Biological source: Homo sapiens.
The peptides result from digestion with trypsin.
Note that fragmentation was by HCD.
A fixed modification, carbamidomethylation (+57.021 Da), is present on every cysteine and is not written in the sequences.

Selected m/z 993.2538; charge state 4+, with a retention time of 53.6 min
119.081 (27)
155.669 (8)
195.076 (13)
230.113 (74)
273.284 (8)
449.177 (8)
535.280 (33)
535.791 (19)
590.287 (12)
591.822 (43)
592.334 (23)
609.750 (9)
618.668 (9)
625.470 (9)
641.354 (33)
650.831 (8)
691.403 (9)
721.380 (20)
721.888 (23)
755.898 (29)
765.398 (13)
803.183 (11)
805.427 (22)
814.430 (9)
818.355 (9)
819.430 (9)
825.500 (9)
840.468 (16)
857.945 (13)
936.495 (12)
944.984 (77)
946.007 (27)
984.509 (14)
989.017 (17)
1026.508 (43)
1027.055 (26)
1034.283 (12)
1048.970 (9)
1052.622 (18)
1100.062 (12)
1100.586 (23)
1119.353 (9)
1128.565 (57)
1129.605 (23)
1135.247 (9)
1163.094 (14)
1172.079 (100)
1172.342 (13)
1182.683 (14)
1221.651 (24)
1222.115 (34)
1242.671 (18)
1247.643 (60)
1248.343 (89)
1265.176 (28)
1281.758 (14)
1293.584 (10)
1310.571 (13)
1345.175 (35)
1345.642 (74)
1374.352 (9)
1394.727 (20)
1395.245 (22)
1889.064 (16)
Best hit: TQPLQHHNLLVCSVSGFYPGSIEVRWFLNGQEEK
ID confidence: probable, 90%
Calculated mass: 3968.9632 Da
Protein match: HLA class II histocompatibility antigen, DRB1 beta chain (HLA-DRB1, P01911)
Residues: 135-168
Observed mass: 3968.986 Da
Assigned peaks:
119.081 (27) = unassigned
155.669 (8) = unassigned
195.076 (13) = unassigned
230.113 (74) = b2
273.284 (8) = unassigned
449.177 (8) = unassigned
535.280 (33) = b9++
535.791 (19) = unassigned
590.287 (12) = y5
591.822 (43) = b10++
592.334 (23) = unassigned
609.750 (9) = unassigned
618.668 (9) = unassigned
625.470 (9) = unassigned
641.354 (33) = b11++
650.831 (8) = unassigned
691.403 (9) = unassigned
721.380 (20) = b12++
721.888 (23) = b12++ isotope
755.898 (29) = b13-H2O++
765.398 (13) = unassigned
803.183 (11) = unassigned
805.427 (22) = b14-H2O++
814.430 (9) = b14++
818.355 (9) = unassigned
819.430 (9) = unassigned
825.500 (9) = unassigned
840.468 (16) = unassigned
857.945 (13) = b15++
936.495 (12) = unassigned
944.984 (77) = y16++
946.007 (27) = unassigned
984.509 (14) = unassigned
989.017 (17) = unassigned
1026.508 (43) = y17++
1027.055 (26) = unassigned
1034.283 (12) = unassigned
1048.970 (9) = unassigned
1052.622 (18) = unassigned
1100.062 (12) = y18++
1100.586 (23) = unassigned
1119.353 (9) = unassigned
1128.565 (57) = y19++
1129.605 (23) = unassigned
1135.247 (9) = unassigned
1163.094 (14) = y20-H2O++
1172.079 (100) = y20++
1172.342 (13) = unassigned
1182.683 (14) = unassigned
1221.651 (24) = unassigned
1222.115 (34) = unassigned
1242.671 (18) = unassigned
1247.643 (60) = y32+++
1248.343 (89) = unassigned
1265.176 (28) = unassigned
1281.758 (14) = unassigned
1293.584 (10) = unassigned
1310.571 (13) = unassigned
1345.175 (35) = unassigned
1345.642 (74) = unassigned
1374.352 (9) = unassigned
1394.727 (20) = unassigned
1395.245 (22) = unassigned
1889.064 (16) = unassigned